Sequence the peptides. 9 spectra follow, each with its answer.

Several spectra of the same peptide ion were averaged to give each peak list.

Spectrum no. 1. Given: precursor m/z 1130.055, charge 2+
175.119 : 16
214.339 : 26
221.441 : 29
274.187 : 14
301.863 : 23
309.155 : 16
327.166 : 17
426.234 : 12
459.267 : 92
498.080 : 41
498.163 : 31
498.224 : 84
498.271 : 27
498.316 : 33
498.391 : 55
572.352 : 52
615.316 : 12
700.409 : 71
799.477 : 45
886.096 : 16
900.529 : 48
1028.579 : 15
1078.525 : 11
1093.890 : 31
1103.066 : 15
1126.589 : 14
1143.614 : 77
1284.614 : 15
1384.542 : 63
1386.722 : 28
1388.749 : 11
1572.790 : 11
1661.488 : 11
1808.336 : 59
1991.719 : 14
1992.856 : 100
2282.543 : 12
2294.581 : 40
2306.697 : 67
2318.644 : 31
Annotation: 175.119 = y1 +R, 274.187 = y2 +V, 459.267 = y4 +GQ, 572.352 = y5 +L, 700.409 = y6 +Q, 799.477 = y7 +V, 900.529 = y8 +T, 1028.579 = y9 +Q, 1143.614 = y10 +D, 1386.722 = y13 +GSV, 1572.790 = y15 +DA, 1126.589 = y10-NH3
Candidate peptides:
1. VN(+0.98)AAC(+57.02)AVDAGSVDQTVQLGQVR	99%
Backbone bonds with an ion: 11 of 21; Order not fixed by the main ion series: V1-V7, D8-A9, G10-V12, G19-Q20

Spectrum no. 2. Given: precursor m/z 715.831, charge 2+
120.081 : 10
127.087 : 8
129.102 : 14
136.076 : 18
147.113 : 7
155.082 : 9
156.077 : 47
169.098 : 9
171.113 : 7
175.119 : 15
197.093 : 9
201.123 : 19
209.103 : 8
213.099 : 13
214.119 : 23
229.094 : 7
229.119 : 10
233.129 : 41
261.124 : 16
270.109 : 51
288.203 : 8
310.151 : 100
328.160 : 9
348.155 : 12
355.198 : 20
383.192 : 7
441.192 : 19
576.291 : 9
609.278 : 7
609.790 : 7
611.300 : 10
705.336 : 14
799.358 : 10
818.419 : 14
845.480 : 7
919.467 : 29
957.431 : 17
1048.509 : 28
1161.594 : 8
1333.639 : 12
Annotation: 156.077 = y1 +H, 213.099 = y2 +G, 310.151 = y3 +P, 441.192 = y4 +M, 611.300 = y6 +GL, 799.358 = y8 +GM, 957.431 = y10 +SA, 609.278 = y12++ +PY, 214.119 = b2 +VN, 197.093 = b2-NH3, 348.155 = int PYS, 136.076 = immonium Y, 609.790 = y12++ M+1
Candidate peptides:
1. VNPYSAGMGLMPGH	99%
Backbone bonds with an ion: 8 of 13; Order not fixed by the main ion series: V1-N2, P3-Y4, S5-A6, G7-M8, G9-L10

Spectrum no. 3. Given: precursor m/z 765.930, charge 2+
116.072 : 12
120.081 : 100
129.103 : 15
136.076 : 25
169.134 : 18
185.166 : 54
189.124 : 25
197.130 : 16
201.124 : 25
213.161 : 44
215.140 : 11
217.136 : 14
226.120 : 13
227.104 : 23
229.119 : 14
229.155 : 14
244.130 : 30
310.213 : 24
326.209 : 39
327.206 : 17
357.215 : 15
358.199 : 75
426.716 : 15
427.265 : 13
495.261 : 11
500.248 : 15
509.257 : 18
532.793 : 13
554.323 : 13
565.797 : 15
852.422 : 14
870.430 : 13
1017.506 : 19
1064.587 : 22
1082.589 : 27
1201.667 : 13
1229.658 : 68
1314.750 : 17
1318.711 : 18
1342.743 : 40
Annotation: 189.124 = y2 +VA, 1318.711 = y12, 213.161 = b2 +VL, 310.213 = b3 +P, 1082.589 = b10, 1229.658 = b11 +F, 1342.743 = b12 +L, 1064.587 = b10-H2O, 532.793 = b10-H2O++, 185.166 = a2, 1201.667 = a11, 1314.750 = a12, 120.081 = immonium F
Candidate peptides:
1. VLPDRIETGTFLVA	90%
Backbone bonds with an ion: 5 of 13; Order not fixed by the main ion series: V1-L2, D4-T10, V13-A14

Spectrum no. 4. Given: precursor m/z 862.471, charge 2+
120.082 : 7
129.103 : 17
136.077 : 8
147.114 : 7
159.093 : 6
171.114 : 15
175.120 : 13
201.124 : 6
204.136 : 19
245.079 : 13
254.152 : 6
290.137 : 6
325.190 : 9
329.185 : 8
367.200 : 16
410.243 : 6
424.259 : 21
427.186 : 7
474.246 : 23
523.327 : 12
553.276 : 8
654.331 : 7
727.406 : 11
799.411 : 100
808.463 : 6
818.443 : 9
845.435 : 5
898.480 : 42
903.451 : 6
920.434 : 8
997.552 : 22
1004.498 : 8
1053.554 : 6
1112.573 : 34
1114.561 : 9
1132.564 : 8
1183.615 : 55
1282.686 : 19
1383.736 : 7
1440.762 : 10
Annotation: 175.120 = y1 +R, 474.246 = y4 +ANN, 799.411 = y7 +PLD, 898.480 = y8 +V, 997.552 = y9 +V, 1112.573 = y10 +D, 1183.615 = y11 +A, 1282.686 = y12 +V, 1383.736 = y13 +T, 1440.762 = y14 +G, 171.114 = b2 +VA, 727.406 = b8, 424.259 = b5-H2O, 523.327 = b6-H2O, 808.463 = b9-H2O, 201.124 = int TV, 329.185 = int GTVA
Candidate peptides:
1. VALGTVADVVPLDANNR	99%
Backbone bonds with an ion: 11 of 16; Order not fixed by the main ion series: V1-A2, P11-D13, A14-N16

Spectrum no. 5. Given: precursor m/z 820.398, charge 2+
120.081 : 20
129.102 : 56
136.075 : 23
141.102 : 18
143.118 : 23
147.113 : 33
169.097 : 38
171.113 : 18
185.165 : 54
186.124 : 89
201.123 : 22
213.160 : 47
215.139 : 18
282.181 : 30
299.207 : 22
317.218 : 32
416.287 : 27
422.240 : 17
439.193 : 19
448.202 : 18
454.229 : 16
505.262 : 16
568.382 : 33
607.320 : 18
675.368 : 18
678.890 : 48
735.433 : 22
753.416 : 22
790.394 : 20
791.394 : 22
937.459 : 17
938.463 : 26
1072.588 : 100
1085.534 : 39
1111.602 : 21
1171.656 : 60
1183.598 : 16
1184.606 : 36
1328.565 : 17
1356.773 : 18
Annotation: 147.113 = y1 +K, 448.202 = y4 +N(+0.98)DA, 1328.565 = y12, 213.160 = b2 +VI, 129.102 = y1-H2O, 201.123 = y2-NH3, 791.394 = y7-H2O, 185.165 = a2, 120.081 = immonium F
Candidate peptides:
1. VIVTDMDGTFLN(+0.98)DAK	90%
Backbone bonds with an ion: 4 of 14; Order not fixed by the main ion series: V1-I2, T4-L11, N12-A14

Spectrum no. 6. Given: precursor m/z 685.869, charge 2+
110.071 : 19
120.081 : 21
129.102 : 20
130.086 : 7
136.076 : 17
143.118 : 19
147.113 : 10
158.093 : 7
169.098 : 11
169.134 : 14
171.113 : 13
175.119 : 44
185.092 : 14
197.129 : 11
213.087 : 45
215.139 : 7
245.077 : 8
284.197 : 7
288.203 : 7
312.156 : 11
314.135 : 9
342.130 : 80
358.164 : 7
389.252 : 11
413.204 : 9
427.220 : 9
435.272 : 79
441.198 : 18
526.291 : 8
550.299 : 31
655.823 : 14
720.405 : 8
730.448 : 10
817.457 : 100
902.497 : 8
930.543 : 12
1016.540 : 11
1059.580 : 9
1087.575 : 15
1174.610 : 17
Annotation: 175.119 = y1 +R, 288.203 = y2 +L, 435.272 = y3 +F, 550.299 = y4 +N(+0.98), 720.405 = y6 +AV, 817.457 = y7 +P, 930.543 = y8 +L, 1059.580 = y9 +E, 1174.610 = y10 +D, 197.129 = b2 +VP, 312.156 = b3 +D, 441.198 = b4 +E, 158.093 = y1-NH3, 169.134 = a2, 413.204 = a4, 143.118 = int AV-CO, 169.098 = int PA, 171.113 = int AV, 185.092 = int PD-CO, 213.087 = int PD, 245.077 = int DE, 342.130 = int PDE, 358.164 = int DEL, 120.081 = immonium F
Candidate peptides:
1. VPDELPAVN(+0.98)FLR	99%
Backbone bonds with an ion: 9 of 11; Order not fixed by the main ion series: V1-P2, A7-V8

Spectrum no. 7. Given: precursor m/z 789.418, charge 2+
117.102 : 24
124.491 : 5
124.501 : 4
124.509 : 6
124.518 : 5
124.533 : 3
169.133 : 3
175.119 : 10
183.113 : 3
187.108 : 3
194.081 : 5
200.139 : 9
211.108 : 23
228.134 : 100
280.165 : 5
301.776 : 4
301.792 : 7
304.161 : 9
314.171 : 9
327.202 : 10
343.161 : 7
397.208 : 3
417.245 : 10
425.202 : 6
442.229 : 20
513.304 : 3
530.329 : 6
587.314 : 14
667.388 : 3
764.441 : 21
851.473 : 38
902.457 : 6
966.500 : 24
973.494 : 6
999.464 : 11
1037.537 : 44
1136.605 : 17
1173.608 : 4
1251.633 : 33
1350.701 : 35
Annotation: 175.119 = y1 +R, 304.161 = y2 +E, 417.245 = y3 +I, 530.329 = y4 +L, 667.388 = y5 +H, 764.441 = y6 +P, 851.473 = y7 +S, 966.500 = y8 +D, 1037.537 = y9 +A, 1136.605 = y10 +V, 1251.633 = y11 +D, 1350.701 = y12 +V, 228.134 = b2 +VQ, 327.202 = b3 +V, 442.229 = b4 +D, 513.304 = y4-NH3, 211.108 = b2-NH3, 425.202 = b4-NH3, 200.139 = a2, 314.171 = int VDV, 343.161 = int QVD
Candidate peptides:
1. VQVDVADSPHLIER	99%
Backbone bonds with an ion: 12 of 13; Order not fixed by the main ion series: V1-Q2

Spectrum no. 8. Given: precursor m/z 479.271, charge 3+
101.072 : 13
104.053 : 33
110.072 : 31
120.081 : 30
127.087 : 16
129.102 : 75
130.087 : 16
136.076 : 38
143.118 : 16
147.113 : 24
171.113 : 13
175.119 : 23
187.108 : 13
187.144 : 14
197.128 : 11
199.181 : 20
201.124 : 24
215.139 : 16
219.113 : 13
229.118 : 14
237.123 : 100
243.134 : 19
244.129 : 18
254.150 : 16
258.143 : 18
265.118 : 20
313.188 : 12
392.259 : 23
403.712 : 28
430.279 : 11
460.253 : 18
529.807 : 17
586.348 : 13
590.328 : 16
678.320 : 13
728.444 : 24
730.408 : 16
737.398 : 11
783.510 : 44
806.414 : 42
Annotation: 147.113 = y1 +K, 783.510 = y7, 392.259 = y7++, 529.807 = y10++ +GSM, 586.348 = y11++ +I, 265.118 = b2 +TY, 129.102 = y1-H2O, 130.087 = y1-NH3, 258.143 = y2-NH3, 237.123 = a2, 101.072 = immonium Q, 104.053 = immonium M, 136.076 = immonium Y
Candidate peptides:
1. TYIGSMPGKLIQK	90%
Backbone bonds with an ion: 4 of 12; Order not fixed by the main ion series: T1-Y2, G4-M6, P7-Q12

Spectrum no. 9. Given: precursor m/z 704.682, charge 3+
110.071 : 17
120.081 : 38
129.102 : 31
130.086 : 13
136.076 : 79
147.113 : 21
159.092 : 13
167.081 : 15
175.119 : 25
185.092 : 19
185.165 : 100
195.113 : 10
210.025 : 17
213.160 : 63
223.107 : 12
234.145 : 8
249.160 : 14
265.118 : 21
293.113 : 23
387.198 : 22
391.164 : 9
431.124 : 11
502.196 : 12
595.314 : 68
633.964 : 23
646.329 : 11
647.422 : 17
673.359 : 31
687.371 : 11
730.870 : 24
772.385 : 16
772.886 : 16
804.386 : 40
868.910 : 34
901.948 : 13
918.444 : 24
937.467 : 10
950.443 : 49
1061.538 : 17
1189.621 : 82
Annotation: 147.113 = y1 +K, 1189.621 = y10, 595.314 = y10++, 673.359 = y12++ +GV, 730.870 = y13++ +D, 804.386 = y14++ +M(+15.99), 868.910 = y15++ +E, 950.443 = y16++ +Y, 633.964 = y16+++, 213.160 = b2 +VL, 129.102 = y1-H2O, 130.086 = y1-NH3, 772.385 = y14-CH4SO++, 918.444 = y16-CH4SO++, 185.165 = a2, 265.118 = int YE-CO, 293.113 = int YE, 120.081 = immonium F, 136.076 = immonium Y, 772.886 = y14-CH4SO++ M+1
Candidate peptides:
1. VLYEM(+15.99)DGVPEELAREAFK	90%
Backbone bonds with an ion: 7 of 17; Order not fixed by the main ion series: V1-L2, G7-V8, P9-F17

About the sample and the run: Biological source: Escherichia coli. Fragmentation method: HCD.